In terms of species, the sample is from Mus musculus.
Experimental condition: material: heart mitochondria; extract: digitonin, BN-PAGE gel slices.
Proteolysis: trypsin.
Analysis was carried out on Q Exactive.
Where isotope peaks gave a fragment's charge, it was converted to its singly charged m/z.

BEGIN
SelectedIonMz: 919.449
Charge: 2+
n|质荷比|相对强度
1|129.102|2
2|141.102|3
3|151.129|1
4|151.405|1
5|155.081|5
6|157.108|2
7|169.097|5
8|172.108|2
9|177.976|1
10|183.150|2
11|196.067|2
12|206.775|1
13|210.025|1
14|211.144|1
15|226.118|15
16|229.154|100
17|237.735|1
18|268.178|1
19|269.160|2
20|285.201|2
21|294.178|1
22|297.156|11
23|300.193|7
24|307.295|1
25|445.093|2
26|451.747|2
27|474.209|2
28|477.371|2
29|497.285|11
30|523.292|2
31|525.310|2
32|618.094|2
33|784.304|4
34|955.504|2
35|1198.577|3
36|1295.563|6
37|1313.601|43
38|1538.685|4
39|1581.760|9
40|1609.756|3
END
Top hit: RKPDQTLDEDDPGAAPL
Assignment confidence: 0.85
Other contenders: none found
Mods: none | Molecular formula: C77H124N22O30 | Monoisotopic mass: 1836.8854 Da | Bonds covered: 6 of 16 | Species: Mus musculus | Precursor neutral mass: 1836.883 Da | Cleavage: one end was not made by the enzyme | Order not fixed by the main ion series: R1-K2, P3-D4, Q5-D10, P12-A14, P16-L17
Labelled peaks:
229.154 y2
1313.601 b11
226.118 internal PGA
497.285 b4
297.156 internal PGAA
1581.760 a15
300.193 y3
1295.563 b11-H2O
169.097 internal AP
155.081 internal PG
1538.685 b14
1198.577 b10
1609.756 b15
141.102 internal AP-CO
525.310 y6
285.201 b2
268.178 b2-NH3
211.144 y2-H2O